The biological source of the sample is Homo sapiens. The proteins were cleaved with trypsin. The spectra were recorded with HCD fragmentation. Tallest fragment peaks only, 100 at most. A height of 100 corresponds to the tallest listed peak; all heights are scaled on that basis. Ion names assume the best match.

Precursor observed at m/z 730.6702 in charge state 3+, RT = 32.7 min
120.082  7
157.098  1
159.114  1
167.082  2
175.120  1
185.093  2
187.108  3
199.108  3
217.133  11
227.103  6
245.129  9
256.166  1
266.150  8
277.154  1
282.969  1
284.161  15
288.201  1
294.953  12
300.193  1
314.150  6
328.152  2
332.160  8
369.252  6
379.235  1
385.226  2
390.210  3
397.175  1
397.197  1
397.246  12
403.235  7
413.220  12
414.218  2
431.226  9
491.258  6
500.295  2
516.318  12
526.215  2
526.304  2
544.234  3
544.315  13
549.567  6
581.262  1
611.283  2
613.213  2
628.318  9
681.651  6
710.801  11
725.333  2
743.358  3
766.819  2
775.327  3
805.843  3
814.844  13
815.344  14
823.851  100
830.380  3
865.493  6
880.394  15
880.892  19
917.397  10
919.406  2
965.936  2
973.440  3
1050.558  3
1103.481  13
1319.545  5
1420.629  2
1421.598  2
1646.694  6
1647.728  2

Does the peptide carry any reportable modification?
No modification to report.

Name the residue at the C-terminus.
Arginine, R.

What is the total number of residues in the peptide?
It contains 20 residues.

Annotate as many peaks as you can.
175.120 (y1+ +R), 390.210 (y3+ +TN), 491.258 (y4+ +T), 628.318 (y5+ +H), 743.358 (y6+ +D), 830.380 (y7+ +S), 917.397 (y8+ +S), 1103.481 (y10+ +GE), 1319.545 (y12+ +SE), 710.801 (y13++ +T), 775.327 (y14++ +E), 1646.694 (y15+ +P), 823.851 (y15++), 880.394 (y16++ +I), 973.440 (y18++ +SV), 681.651 (y19+++ +P), 245.129 (b2+ +FP), 332.160 (b3+ +S), 431.226 (b4+ +V), 544.315 (b5+ +I), 611.283 (y5-NH3+), 725.333 (y6-H2O+), 766.819 (y14-NH3++), 814.844 (y15-H2O++), 815.344 (y15-NH3++), 314.150 (b3-H2O+), 413.220 (b4-H2O+), 526.304 (b5-H2O+), 217.133 (a2+), 403.235 (a4+), 516.318 (a5+), 157.098 (int(PS-CO)), 159.114 (int(SV-CO)), 167.082 (int(PS-H2O)), 185.093 (int(PS)), 187.108 (int(SV)), 199.108 (int(PE-CO)), 227.103 (int(PE)), 266.150 (int(PSV-H2O)), 284.161 (int(PSV)), 300.193 (int(SVI)), 328.152 (int(PET)), 397.246 (int(PSVI)), 120.082 (immonium F), 880.892 (y16++ M+1)

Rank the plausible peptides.
FPSVIPETSEGESSDHTTNR
Estimated confidence: very strong